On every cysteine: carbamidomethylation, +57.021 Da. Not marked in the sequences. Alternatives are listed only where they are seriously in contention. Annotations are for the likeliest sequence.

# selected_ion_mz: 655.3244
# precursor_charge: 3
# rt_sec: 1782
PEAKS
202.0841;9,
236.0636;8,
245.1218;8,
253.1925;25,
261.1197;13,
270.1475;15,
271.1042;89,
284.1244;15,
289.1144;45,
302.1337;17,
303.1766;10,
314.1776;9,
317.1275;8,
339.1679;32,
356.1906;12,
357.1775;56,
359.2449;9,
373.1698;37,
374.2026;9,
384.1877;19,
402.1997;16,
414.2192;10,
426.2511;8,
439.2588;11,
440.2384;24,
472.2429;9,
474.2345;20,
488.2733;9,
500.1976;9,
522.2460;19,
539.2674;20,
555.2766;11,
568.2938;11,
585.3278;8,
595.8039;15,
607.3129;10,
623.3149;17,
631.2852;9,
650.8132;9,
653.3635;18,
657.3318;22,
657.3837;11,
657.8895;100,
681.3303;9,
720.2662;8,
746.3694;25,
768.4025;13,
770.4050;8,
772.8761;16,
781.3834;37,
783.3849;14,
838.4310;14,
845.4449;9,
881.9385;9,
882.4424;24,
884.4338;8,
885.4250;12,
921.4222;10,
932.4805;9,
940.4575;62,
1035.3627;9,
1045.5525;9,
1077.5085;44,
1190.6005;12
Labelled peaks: y_2+ (303.18), y_3+ (440.24), y_4+ (568.29), y_6+ (768.40), y_8+ (940.46), y_9+ (1077.51), y_9++ (539.27), y_10+ (1190.60), y_10++ (595.80), y_13++ (746.37), y_15++ (838.43), y_16++ (881.94), b_2+ (202.08), b_3+ (289.11), b_4+ (402.20), y_14-H2O++ (772.88), b_3-H2O+ (271.10), b_4-H2O+ (384.19), a_3+ (261.12), a_4+ (374.20), ATE-H2O internal (284.12), ATE internal (302.13), ATEA internal (373.17)
Call: SNSIATEALHGDISQHQR [firm]
Mods: none
Calculated monoisotopic mass: 1962.9508 Da
Precursor error: +0.3 ppm
Bond coverage: 11 of 17
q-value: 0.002
Precursor neutral mass: 1962.951 Da
Specificity: one end was not made by the enzyme
Residues whose order the peaks leave open: S1-N2, T6-A8, G11-D12, I13-S14, Q17-R18

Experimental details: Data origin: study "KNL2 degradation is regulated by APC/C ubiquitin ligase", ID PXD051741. The sample was sourced from Arabidopsis thaliana. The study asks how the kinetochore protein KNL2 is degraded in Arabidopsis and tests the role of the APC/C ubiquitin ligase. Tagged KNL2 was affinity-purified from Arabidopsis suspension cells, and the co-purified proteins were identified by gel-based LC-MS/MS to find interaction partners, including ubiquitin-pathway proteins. Sample details: extract: IgG bead affinity purification, in-gel tryptic digest. Digested with trypsin. Recorded on maXis.